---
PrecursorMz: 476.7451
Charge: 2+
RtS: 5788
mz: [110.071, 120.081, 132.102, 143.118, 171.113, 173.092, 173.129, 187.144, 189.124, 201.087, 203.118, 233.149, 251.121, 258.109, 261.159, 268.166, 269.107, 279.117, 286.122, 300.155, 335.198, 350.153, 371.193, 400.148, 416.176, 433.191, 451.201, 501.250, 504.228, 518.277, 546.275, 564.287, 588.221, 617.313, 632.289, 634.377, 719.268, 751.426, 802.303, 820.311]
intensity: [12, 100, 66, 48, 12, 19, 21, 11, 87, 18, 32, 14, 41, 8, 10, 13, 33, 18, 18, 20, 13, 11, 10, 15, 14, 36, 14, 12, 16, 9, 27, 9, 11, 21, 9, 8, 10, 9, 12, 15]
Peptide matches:
- FMATIAEGL - 0.99
Elemental formula: C43H69N9O13S | Calculated monoisotopic mass: 951.4736 Da | Explained intensity: 59% | Bonds covered: 6 of 8 | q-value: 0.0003 | Source protein: Cytokine-like nuclear factor N-PAC (GLYR1, Q49A26) | Residues: 447-455 | Species: Homo sapiens | Residues whose order the peaks leave open: F1-M2, A6-E7
Fragment ions: {"132.102": "y1", "189.124": "y2", "279.117": "b2", "350.153": "b3", "451.201": "b4", "564.287": "b5", "171.113": "y2-H2O", "300.155": "y3-H2O", "371.193": "y4-H2O", "433.191": "b4-H2O", "546.275": "b5-H2O", "617.313": "b6-H2O", "251.121": "a2", "173.092": "internal AT", "201.087": "internal AE", "258.109": "internal AEG", "120.081": "F immonium"}
Further peaks fit a co-eluting peptide: DGFMHMTL [z=2] - y2 233.149, y4 501.250, b5 588.221, y5 632.289, b6 719.268, b7 820.311

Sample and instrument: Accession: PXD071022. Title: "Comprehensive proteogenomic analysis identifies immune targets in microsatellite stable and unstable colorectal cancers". The sample was taken from Homo sapiens. Sample preparation did not include digestion with a protease. Acquisition was done on Orbitrap Ascend.